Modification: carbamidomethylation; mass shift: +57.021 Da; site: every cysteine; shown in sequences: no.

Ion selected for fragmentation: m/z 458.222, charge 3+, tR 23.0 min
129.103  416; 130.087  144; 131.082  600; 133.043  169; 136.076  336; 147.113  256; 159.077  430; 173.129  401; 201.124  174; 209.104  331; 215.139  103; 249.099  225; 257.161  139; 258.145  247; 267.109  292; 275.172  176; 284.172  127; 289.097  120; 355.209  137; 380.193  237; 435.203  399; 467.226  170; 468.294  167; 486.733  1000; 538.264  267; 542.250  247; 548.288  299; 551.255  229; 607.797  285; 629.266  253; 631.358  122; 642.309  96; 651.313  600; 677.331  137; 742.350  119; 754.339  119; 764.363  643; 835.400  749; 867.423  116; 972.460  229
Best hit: ASLEHASELCQK
Assignment confidence: confident, 99%
Mods: only the fixed ones | Formula: C56H93N17O21S | Share of listed intensity explained: 86% | Cleavages seen: 11 of 11 | From protein: NH(3)-dependent NAD(+) synthetase (nadE, A0AA86AMJ9) | Position in protein: 65-76 | Neutral mass: 1371.644 Da | Order taken from the database: none
Peak labels: 486.73 (y8²⁺); 835.40 (y7); 764.36 (y6); 131.08 (a2); 651.31 (y11²⁺); 159.08 (b2); 129.10 (y1-H2O); 173.13 (internal-SL-CO); 435.20 (y3); 209.10 (internal-HA); 548.29 (y4); 267.11 (internal-EH); 607.80 (y10²⁺); 538.26 (b5); 147.11 (y1); 542.25 (y9-H2O²⁺); 258.15 (y2-NH3); 380.19 (internal-LEH); 972.46 (y8); 551.26 (y9²⁺); 249.10 (internal-EH-H2O); 275.17 (y2); 201.12 (internal-SL); 467.23 (internal-SLEH); 133.04 (immonium C(cam)); 130.09 (y1-NH3); 257.16 (y2-H2O); 677.33 (y5); 289.10 (internal-CQ); 642.31 (y11-H2O²⁺)

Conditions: Species listed for the study: Sulfurospirillum multivorans and Sulfurospirillum cavolei NBRC 109482. The sample: material: cells; extract: crude extract, short SDS gel cleanup. The proteins had been digested by trypsin. Spectra from Orbitrap Fusion, fragmentation method HCD.